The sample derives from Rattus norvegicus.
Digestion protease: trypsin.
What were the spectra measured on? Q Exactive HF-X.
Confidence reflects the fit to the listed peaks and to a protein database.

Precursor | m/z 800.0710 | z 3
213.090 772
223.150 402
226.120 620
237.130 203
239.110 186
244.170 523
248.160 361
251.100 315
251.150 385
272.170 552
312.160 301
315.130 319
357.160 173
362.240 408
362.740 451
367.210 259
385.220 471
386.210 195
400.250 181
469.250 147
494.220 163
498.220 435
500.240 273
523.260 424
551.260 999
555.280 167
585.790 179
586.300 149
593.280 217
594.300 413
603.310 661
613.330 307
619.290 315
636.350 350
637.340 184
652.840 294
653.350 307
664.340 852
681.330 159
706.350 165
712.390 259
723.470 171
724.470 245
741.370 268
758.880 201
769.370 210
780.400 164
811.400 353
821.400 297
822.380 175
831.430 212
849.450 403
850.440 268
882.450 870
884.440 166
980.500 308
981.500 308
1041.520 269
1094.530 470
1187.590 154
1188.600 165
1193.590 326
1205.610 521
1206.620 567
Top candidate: GGAEVHIFAPDVPQMHVIDHTK
How sure: confident, 99%
Formula: C107H164N30O31S
Precursor mass error: +0.5 ppm
Share of listed intensity explained: 57%
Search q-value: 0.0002
Measured neutral mass: 2397.191 Da
Residues whose order the peaks leave open: G1-E4, V5-H6, P10-D11, P13-Q14, T21-K22
Assignments:
y2: 248.160
y3: 385.220
y4: 500.240
y5: 613.330
y6: 712.390
y7: 849.450
y8: 980.500
y10: 1205.610
y10^2: 603.310
y11^2: 652.840
y13^2: 758.880
b4: 315.130
b6: 551.260
b7: 664.340
b8: 811.400
b9: 882.450
b11: 1094.530
b12: 1193.590
y3-H2O: 367.210
y10-H2O: 1187.590
y10-NH3: 1188.600
y10-H2O^2: 594.300
b17-H2O^2: 884.440
a6: 523.260
a7: 636.350
PQ internal: 226.120
HI internal: 251.150
PQM internal: 357.160
PQMH internal: 494.220
y8 13C: 981.500
y10 13C: 1206.620